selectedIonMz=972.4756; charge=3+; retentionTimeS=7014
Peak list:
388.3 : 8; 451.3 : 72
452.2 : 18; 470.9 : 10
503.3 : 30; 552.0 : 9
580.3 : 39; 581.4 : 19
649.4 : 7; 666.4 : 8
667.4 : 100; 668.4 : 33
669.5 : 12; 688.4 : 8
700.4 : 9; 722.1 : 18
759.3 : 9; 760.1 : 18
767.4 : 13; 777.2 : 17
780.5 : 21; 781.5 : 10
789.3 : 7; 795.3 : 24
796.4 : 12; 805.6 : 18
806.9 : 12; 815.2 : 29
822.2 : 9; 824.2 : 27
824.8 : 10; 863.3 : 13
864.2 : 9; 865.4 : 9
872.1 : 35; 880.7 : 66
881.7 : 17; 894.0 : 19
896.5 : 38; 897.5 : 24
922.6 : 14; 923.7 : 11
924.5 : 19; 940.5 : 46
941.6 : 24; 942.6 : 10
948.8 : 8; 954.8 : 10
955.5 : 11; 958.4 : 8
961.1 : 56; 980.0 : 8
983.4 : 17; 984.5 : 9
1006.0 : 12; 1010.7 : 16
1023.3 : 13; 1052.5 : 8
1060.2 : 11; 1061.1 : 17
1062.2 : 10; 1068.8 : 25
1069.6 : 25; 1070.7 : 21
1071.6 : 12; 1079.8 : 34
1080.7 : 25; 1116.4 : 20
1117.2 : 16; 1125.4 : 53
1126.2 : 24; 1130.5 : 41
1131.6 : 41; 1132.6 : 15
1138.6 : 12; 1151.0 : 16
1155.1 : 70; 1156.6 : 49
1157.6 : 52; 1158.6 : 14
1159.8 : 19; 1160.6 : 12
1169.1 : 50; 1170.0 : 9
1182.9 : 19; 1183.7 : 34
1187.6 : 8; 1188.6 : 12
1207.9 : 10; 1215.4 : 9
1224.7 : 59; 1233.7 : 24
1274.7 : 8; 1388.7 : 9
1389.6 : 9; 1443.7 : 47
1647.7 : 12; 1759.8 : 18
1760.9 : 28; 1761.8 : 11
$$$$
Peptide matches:
#1 [TMTpro]-SSTSGATSFGSNEEISEC[Carbamidomethyl]LSEK[TMTpro]: high, 99%
Theoretical neutral mass: 2914.3999 Da | Matched intensity: 41% | Cleavages seen: 13 of 21 | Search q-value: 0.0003 | Protein: Centrosome-associated protein 350 (CEP350, Q5VT06) | Position in protein: 2421-2442 | Protein's organism: Homo sapiens | Order not shown by the fragments: S1-A6, L19-K22
Explained peaks: 667.4 = y_3 or b_4; 451.3 = y_1 or a_2; 880.7 = b_15^2; 1125.4 = y_18^2 or b_19^2; 1156.6 = y_7; 940.5 = y_5; 1130.5 = b_9; 580.3 = y_2 or b_3; 896.5 = b_7; 824.2 = b_14^2; 1069.6 = y_6; 1068.8 = b_18^2; 941.6 = y_5 iso1; 897.5 = b_7 iso1; 795.3 = b_6; 780.5 = y_4; 1070.7 = y_6 iso1; 1759.8 = b_15; 983.4 = b_8; 1061.1 = y_16^2; 1010.7 = y_15^2; 767.4 = a_6; 796.4 = b_6 iso1; 1138.6 = y_7-H2O; 955.5 = a_8; 781.5 = y_4 iso1; 470.9 = y_5^2; 1388.7 = b_12; 984.5 = b_8 iso1; 1389.6 = b_12 iso1; 759.3 = b_13^2; 1274.7 = b_11; 1187.6 = b_10

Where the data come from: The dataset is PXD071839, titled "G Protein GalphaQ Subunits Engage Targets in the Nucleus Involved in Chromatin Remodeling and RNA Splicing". Sample from Homo sapiens. Recorded for this sample: strain: HEK293A; material: cells; extract: streptavidin pulldown of biotinylated proteins; multiplexed conditions: Galphaq(Q209L)-TurboID, Galphaq(wild type)-TurboID, TurboID-CaaX control. The protease here was trypsin. The peptide ions were fragmented by CID; the mass spectrometer was Orbitrap Fusion. Fragments were measured at unit resolution, so match them within 0.5 m/z.